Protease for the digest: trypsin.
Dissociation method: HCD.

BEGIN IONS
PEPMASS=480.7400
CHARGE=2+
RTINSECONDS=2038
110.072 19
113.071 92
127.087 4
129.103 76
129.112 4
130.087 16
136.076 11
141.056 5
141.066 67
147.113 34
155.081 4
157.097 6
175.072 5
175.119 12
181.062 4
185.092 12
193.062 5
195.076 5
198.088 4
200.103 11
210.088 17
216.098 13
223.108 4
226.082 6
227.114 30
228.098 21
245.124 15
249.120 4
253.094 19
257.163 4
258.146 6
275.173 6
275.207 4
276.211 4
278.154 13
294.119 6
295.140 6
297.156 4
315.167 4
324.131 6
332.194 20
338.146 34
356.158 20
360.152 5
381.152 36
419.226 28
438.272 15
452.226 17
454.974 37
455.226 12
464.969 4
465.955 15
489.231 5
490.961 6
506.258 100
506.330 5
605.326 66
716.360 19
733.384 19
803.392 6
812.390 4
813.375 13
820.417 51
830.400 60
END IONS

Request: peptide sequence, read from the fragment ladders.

The uncharged mass of the precursor at m/z 480.7400 (2+) is 959.465 Da.

y series | from C-terminus | start H2O + H+ (19.018):
y1 147.113: +128.095 = K
y2 275.173: +128.060 = Q
y3 332.194: +57.021 = G
y4 419.226: +87.032 = S
y5 506.258: +87.032 = S
y6 605.326: +99.068 = V
y7 733.384: +128.058 = Q
y8 820.417: +87.033 = S
Final y -> MH+: 140.06 = P with the terminal +43.01

The b series is read from the N-terminus and starts from a proton (1.007):
b1 141.066: +140.059 = P with the terminal +43.01
b2 228.098: +87.032 = S
b3 356.158: +128.060 = Q
b4 455.226: +99.068 = V

The peptide matched here is (+43.01)-PSQVSSGQK; its mass is calculated as 959.467 Da.

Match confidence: near certain
What each peak is:
m/z 113.071: a1
m/z 129.103: y1-H2O
m/z 130.087: y1-NH3
m/z 141.066: b1
m/z 147.113: y1
m/z 175.072: int SS
m/z 198.088: int SQ-H2O
m/z 200.103: a2
m/z 210.088: b2-H2O
m/z 216.098: int SQ
m/z 228.098: b2
m/z 257.163: y2-H2O
m/z 258.146: y2-NH3
m/z 275.173: y2
m/z 315.167: y3-NH3
m/z 332.194: y3
m/z 338.146: b3-H2O
m/z 356.158: b3
m/z 360.152: int SSGQ
m/z 419.226: y4
m/z 455.226: b4
m/z 489.231: y5-NH3
m/z 506.258: y5
m/z 605.326: y6
m/z 716.360: y7-NH3
m/z 733.384: y7
m/z 803.392: y8-NH3
m/z 820.417: y8